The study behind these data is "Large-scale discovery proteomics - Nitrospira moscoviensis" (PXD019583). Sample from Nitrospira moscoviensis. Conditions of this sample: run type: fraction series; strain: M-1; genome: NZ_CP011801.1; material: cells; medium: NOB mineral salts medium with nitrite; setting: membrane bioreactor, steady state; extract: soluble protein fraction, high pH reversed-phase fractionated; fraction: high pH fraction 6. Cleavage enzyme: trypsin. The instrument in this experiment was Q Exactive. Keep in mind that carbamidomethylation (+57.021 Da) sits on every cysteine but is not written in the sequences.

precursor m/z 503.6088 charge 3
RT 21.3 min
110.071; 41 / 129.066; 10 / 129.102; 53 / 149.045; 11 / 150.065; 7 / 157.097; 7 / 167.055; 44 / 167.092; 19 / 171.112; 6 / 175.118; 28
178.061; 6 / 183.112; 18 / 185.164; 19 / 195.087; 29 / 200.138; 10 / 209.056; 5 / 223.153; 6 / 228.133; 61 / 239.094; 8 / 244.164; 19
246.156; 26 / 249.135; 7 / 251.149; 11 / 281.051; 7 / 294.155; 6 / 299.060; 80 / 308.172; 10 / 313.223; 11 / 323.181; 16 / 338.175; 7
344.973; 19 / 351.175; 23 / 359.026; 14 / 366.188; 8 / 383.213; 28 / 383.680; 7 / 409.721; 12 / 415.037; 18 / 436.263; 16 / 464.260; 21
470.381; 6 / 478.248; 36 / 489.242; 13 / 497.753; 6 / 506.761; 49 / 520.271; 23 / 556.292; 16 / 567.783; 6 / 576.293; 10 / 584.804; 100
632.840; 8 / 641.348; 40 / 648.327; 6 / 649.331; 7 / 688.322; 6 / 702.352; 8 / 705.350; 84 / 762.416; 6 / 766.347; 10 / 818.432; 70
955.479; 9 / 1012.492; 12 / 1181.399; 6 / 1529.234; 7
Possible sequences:
  AGVIGVGHLGQHHAR, probability 0.99
Monoisotopic mass: 1507.8120 Da
Share of listed intensity explained: 65%
Cleavages seen: 13 of 14
From protein: Putative Oxidoreductase, Gfo/Idh/MocA family (NITMOv2_3534, A0A0K2GG66)
Observed mass: 1507.805 Da
Order not shown by the fragments: A1-G2
Assignments:
110.071  H immonium
129.066  b2
129.102  internal GV-28
157.097  internal GV
167.092  internal GH-28
171.112  internal IG
175.118  y1
195.087  internal GH
200.138  a3
223.153  internal HL-28
228.133  b3
246.156  y2
251.149  internal HL
294.155  internal VGH
308.172  internal GHL
351.175  internal GVGH
366.188  y3-17
383.213  y3
409.721  y7^2+
478.248  y8^2+
506.761  y9^2+
520.271  y4
556.292  y10^2+
576.293  y11-17^2+
584.804  y11^2+
632.840  y12-17^2+
641.348  y12^2+
648.327  y5
688.322  y6-17
705.350  y6
818.432  y7
955.479  y8